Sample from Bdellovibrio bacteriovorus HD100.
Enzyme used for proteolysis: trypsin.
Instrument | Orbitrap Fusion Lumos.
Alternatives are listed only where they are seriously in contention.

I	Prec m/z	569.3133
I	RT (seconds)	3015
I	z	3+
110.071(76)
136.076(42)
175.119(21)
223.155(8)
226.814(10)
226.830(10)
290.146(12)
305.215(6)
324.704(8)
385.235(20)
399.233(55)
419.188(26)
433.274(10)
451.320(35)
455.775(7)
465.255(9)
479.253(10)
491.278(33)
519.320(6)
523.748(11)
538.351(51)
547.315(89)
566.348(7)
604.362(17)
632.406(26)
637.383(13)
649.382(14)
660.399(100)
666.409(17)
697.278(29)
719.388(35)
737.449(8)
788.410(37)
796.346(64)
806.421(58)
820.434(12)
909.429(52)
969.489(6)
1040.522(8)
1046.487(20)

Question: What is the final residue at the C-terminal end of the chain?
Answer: Lysine (K).

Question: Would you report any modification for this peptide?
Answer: The answer is yes: a TMTpro tag on the N-terminus and a TMTpro tag on K10.

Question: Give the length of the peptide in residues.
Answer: Number of residues: 10.

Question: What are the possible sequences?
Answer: [TMTpro]-GEIDSYAQSK[TMTpro]
Probability correct: 0.99

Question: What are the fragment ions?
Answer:
136.076 → immonium Y
305.215 → whole tag
324.704 → y3-H2O 2+
451.320 → y1
491.278 → b2
538.351 → y2
604.362 → b3
649.382 → y3-NH3
666.409 → y3
719.388 → b4
737.449 → y4
788.410 → b5-H2O
806.421 → b5
969.489 → b6
1040.522 → b7
Probable second peptide in the scan: [TMTpro]-GANIHIVYDEDR/3 at m/z 569.30, with y1 175.119, y2 290.146, y3 419.188, b2 433.274, b3 547.315, b4 660.399, y5 697.278, y6 796.346, y7 909.429, y8 1046.487